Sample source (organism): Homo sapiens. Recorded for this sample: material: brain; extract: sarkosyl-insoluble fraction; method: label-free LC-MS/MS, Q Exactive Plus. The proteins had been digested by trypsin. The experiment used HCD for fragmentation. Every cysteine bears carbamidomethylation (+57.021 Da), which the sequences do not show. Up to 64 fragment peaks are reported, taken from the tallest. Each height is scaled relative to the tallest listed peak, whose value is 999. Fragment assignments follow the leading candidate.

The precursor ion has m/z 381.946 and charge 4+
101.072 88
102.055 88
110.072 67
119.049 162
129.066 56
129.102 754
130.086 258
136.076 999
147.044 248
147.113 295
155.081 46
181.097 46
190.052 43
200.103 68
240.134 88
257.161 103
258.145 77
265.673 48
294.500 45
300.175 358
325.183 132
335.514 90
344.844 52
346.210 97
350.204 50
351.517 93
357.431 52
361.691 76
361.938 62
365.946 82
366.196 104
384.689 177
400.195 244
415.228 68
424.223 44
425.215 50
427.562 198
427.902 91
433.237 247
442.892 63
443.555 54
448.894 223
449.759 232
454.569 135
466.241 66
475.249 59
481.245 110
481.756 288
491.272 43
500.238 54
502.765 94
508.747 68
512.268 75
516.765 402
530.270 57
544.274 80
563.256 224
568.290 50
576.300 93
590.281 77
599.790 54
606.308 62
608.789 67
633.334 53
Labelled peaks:
imm Q 101.072
imm E 102.055
y1-H2O 129.102
y1-NH3 130.086
imm Y 136.076
y1 147.113
y2-H2O 257.161
y2-NH3 258.145
b8 3+ 344.844
y3 346.210
parent-CH4SO 4+ 365.946
parent-CH4SO 4+ 13C 366.196
internal QRD 400.195
y7 2+ 425.215
y8-CH4SO 2+ 449.759
y11 3+ 454.569
b7 2+ 481.245
y8 2+ 481.756
b8 2+ 516.765
y9-H2O 2+ 530.270
b4 563.256
b9 2+ 590.281
Best candidate: YQRDIREAM(ox)AQK
How sure: very high, 99%
Lower-ranked matches: none
Molecular formula: C63H105N21O21S | Monoisotopic mass: 1523.7515 Da | Matched intensity: 55% | Backbone bonds with an ion: 7 of 11 | Protein: Liprin-alpha-2 (PPFIA2, O75334) | Observed mass: 1523.755 Da | Residues the ladder does not order: Q2-D4, R6-E7, A10-Q11